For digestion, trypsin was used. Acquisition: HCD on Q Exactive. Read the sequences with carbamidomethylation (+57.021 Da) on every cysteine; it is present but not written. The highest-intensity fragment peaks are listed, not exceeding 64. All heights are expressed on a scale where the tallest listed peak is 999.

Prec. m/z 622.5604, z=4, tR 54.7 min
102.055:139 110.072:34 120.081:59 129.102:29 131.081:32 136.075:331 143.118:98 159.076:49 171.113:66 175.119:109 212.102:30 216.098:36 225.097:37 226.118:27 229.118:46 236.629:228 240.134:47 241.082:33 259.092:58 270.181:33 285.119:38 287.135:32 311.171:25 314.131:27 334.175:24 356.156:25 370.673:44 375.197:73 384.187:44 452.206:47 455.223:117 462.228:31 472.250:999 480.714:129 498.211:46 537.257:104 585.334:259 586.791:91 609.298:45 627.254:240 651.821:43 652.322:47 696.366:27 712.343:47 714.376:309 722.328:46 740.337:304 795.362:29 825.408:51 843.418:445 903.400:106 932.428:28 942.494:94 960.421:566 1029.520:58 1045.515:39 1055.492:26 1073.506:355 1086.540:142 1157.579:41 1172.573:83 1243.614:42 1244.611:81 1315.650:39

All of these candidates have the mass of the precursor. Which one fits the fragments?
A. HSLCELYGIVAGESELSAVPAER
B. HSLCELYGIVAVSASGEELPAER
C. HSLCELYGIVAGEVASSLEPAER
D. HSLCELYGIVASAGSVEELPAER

Best fit: D
Compare the matched b and y ions: 21 for A, 24 for B, 22 for C and 28 for D.

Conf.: near certain
Annotation:
E immonium	102.055
H immonium	110.072
internal-AS-CO	131.081
Y immonium	136.075
internal-GI-CO	143.118
internal-AS	159.076
internal-GI	171.113
y1	175.119
internal-SAG	216.098
b2	225.097
internal-VE	229.118
y4²⁺	236.629
internal-EE-H2O	241.082
internal-EE	259.092
internal-GIV	270.181
y2-NH3	287.135
b5²⁺	314.131
internal-LYG	334.175
b6²⁺	370.673
y3	375.197
b7²⁺	452.206
y4-NH3	455.223
y4	472.250
b8²⁺	480.714
b4	498.211
b9²⁺	537.257
y5	585.334
b10²⁺	586.791
b5	627.254
y6-H2O	696.366
a6	712.343
y6	714.376
b6-H2O	722.328
b6	740.337
y7-H2O	825.408
y7	843.418
b7	903.400
a8	932.428
y8	942.494
b8	960.421
y9	1029.520
a9	1045.515
b9-H2O	1055.492
b9	1073.506
y10	1086.540
y11	1157.579
b10	1172.573
b11	1243.614
y12	1244.611
y13	1315.650